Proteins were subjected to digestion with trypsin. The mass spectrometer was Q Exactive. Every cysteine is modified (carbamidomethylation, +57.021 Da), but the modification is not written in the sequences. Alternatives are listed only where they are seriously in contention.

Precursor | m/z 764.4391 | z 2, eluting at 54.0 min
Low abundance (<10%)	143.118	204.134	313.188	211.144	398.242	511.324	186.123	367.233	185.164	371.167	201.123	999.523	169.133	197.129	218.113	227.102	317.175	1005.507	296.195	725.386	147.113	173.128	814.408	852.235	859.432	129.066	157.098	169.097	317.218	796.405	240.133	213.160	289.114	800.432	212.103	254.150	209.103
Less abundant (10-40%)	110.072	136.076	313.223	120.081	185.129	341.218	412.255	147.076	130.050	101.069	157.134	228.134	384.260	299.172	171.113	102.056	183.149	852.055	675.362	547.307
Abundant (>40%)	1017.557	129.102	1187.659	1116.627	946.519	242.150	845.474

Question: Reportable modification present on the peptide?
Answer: Modifications to report: none.

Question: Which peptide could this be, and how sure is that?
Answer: {"ALGVAVATGLQTELGK": 0.99}

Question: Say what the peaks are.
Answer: y1+ at 147.113, y2+ at 204.134, y3+ at 317.218, y5+ at 547.307, y6+ at 675.362, y8+ at 845.474, y9+ at 946.519, y10+ at 1017.557, y11+ at 1116.627, y12+ at 1187.659, b2+ at 185.129, b3+ at 242.150, b4+ at 341.218, b5+ at 412.255, b6+ at 511.324, y1-H2O+ at 129.102, y2-H2O+ at 186.123, a2+ at 157.134, a4+ at 313.223, a5+ at 384.260, internal LG-CO at 143.118, internal GV at 157.098, internal LG at 171.113, internal GVA at 228.134, internal GLQ at 299.172, Imm-Q at 101.069, Imm-E at 102.056

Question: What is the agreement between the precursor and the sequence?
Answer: The expected m/z is 764.4407, making the error -2.1 ppm.